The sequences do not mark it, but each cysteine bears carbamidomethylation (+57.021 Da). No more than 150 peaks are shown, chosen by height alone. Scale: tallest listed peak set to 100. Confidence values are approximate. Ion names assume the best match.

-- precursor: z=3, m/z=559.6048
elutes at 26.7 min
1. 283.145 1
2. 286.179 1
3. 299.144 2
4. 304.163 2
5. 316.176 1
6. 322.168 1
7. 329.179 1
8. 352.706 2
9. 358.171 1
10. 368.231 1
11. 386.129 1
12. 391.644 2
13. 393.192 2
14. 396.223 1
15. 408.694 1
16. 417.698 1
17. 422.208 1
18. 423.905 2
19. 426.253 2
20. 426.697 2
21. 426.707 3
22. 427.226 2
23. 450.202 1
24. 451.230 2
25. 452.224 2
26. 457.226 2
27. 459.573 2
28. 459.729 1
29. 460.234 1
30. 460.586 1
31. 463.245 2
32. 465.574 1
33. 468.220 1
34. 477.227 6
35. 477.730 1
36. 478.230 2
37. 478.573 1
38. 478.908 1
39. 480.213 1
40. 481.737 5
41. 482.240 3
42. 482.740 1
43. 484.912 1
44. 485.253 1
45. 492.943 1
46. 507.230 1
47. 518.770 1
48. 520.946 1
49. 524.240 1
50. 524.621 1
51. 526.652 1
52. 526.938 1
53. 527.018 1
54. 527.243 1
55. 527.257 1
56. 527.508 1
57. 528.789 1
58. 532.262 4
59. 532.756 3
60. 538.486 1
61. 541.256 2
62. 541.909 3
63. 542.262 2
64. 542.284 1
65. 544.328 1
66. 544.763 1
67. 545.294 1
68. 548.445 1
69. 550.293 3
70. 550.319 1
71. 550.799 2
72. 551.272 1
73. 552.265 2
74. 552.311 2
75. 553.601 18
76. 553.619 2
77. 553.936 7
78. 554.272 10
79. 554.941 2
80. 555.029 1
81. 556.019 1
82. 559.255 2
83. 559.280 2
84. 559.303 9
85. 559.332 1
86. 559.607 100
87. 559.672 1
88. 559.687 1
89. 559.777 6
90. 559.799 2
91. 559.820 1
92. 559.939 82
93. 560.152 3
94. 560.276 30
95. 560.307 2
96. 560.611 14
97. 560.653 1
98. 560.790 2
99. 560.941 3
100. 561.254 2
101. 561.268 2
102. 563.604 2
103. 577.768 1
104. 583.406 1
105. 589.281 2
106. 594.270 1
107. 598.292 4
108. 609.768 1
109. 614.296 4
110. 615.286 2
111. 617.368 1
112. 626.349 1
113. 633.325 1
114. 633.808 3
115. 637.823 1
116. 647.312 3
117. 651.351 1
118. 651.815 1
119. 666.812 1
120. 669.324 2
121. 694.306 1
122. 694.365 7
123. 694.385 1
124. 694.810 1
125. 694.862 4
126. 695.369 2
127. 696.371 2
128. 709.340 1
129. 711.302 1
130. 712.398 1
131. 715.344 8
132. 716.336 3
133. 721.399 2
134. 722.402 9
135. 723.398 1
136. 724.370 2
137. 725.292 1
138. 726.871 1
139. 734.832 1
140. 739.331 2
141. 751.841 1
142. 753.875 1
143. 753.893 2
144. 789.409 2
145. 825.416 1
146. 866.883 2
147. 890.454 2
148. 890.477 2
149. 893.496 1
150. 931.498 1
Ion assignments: 304.163 (y2 +ER); 451.230 (y3 +F); 614.296 (y4 +Y); 715.344 (y5 +T); 358.171 (y5²⁺); 426.707 (y6²⁺ +H); 477.227 (y7²⁺ +T); 598.292 (y9²⁺ +LE); 633.808 (y10²⁺ +A); 465.574 (y11³⁺ +K); 724.370 (b7); 825.416 (b8 +T); 481.737 (b9²⁺ +H); 532.262 (b10²⁺ +T); 751.841 (b13²⁺ +YFE); 417.698 (y6-H2O²⁺); 468.220 (y7-H2O²⁺); 589.281 (y9-H2O²⁺); 393.192 (b4-H2O); 696.371 (a7); 553.601 (parent-H2O³⁺); 559.607 (parent³⁺); 477.730 (y7²⁺ 13C); 482.240 (b9²⁺ 13C); 482.740 (b9²⁺ 13C2); 553.936 (parent-H2O³⁺ 13C); 554.272 (parent-H2O³⁺ 13C2)
Putative peptide: (-17.03)-QNGKALETHTYFER
How sure: near certain, 99%
Modified residues: cyclisation to pyroglutamate on the N-terminus
Chemical formula: C74H109N21O24
Calculated monoisotopic mass: 1675.7954 Da
Stretches of unproven order: Q1-G3, L6-E7

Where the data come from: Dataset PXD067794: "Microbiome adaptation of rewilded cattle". Sample source (organism): Bos taurus. Experimental condition: material: feces; setting: rewilded free-ranging herd, forest and coastal foraging; extract: microbial cell protein, in-gel tryptic digest. Proteolysis was carried out with trypsin. The spectra were recorded on timsTOF Pro.